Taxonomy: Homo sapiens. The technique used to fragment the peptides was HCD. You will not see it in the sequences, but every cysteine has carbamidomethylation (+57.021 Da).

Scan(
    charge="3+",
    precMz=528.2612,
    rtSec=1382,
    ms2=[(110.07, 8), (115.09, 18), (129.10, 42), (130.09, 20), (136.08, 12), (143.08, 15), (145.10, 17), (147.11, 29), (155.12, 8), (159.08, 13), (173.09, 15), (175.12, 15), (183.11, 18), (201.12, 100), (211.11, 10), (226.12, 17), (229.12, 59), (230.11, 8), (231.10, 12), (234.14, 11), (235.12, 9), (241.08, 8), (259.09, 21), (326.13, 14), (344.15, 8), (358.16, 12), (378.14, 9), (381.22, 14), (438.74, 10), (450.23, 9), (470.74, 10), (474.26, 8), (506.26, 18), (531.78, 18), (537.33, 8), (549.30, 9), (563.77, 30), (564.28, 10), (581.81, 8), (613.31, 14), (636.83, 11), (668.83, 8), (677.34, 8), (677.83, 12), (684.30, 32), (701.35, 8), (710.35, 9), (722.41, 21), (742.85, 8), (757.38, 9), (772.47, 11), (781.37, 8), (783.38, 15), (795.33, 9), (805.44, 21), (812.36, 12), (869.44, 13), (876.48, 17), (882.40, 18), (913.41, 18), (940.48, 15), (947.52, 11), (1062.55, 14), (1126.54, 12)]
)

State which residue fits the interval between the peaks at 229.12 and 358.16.
The gap comes to 129.04. The residue that fits is glutamate (E), residue mass 129.04.

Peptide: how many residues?
Number of residues: 14.

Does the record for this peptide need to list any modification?
Yes, report oxidation on M8.

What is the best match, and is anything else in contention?
VEEVDAAM(+15.99)NARPHK
Est. probability: 99%

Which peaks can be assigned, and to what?
a2 = 201.12 | b2 = 229.12 | y1-H2O = 129.10 | y10^2 = 563.77 | y1 = 147.11 | y6 = 722.41 | y7-CH4SO = 805.44 | int(EE) = 259.09 | y1-NH3 = 130.09 | y10-CH4SO^2 = 531.78 | y9^2 = 506.26 | int(AA-CO) = 115.09 | y8-CH4SO = 876.48 | int(AA) = 143.08 | y8 = 940.48 | y3 = 381.22 | y10-CH4SO = 1062.55 | y11^2 = 613.31 | int(EVD-H2O) = 326.13 | y7 = 869.44 | y10 = 1126.54 | y12^2 = 677.83 | int(EE-CO) = 231.10 | b3 = 358.16 | y9-CH4SO = 947.52 | b2-H2O = 211.11 | y8^2 = 470.74 | y8-CH4SO^2 = 438.74 | int(PH) = 235.12 | int(EVD) = 344.15 | immonium H = 110.07 | y12-H2O^2 = 668.83 | y4 = 537.33 | int(EE-H2O) = 241.08 | y9-CH4SO^2 = 474.26

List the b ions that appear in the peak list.
b2 and b3.

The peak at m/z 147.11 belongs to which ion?
The ion at m/z 147.11 is y1, corresponding to the last residue (K), charge 1+.